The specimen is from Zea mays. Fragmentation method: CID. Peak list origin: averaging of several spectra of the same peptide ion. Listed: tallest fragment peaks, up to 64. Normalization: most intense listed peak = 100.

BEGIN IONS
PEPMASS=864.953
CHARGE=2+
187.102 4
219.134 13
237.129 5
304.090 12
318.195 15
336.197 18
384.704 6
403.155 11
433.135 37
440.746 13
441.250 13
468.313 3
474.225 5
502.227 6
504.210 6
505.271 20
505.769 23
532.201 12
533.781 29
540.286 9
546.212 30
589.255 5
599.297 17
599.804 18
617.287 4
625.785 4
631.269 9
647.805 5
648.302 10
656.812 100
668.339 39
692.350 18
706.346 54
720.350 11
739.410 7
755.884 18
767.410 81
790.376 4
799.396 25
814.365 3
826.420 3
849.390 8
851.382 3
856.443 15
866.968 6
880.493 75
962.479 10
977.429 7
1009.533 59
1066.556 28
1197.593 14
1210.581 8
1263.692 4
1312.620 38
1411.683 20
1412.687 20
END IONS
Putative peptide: HVVFGQVLEGMDVVSL
Est. probability: 99%
Modified residues: none | Calculated mass: 1727.8916 Da | Explained intensity: 84%
Annotated peaks: 187.10 (int VS) | 219.13 (y2+) | 237.13 (b2+) | 304.09 (int GMD) | 318.20 (y3+) | 336.20 (b3+) | 403.16 (int GMDV) | 433.14 (int EGMD) | 440.75 (b8++) | 441.25 (b8++ iso1) | 505.27 (b9++) | 505.77 (b9++ iso1) | 533.78 (b10++) | 540.29 (b5+) | 599.30 (b11++) | 599.80 (b11++ iso1) | 647.81 (b12-H2O++) | 648.30 (b12-NH3++) | 656.81 (b12++) | 668.34 (b6+) | 706.35 (b13++) | 720.35 (y7+) | 739.41 (a7+) | 755.88 (b14++) | 767.41 (b7+) | 799.40 (b15++) | 849.39 (y8+) | 880.49 (b8+) | 962.48 (y9+) | 1009.53 (b9+) | 1066.56 (b10+) | 1197.59 (b11+) | 1312.62 (b12+) | 1411.68 (b13+) | 1412.69 (b13+ iso1)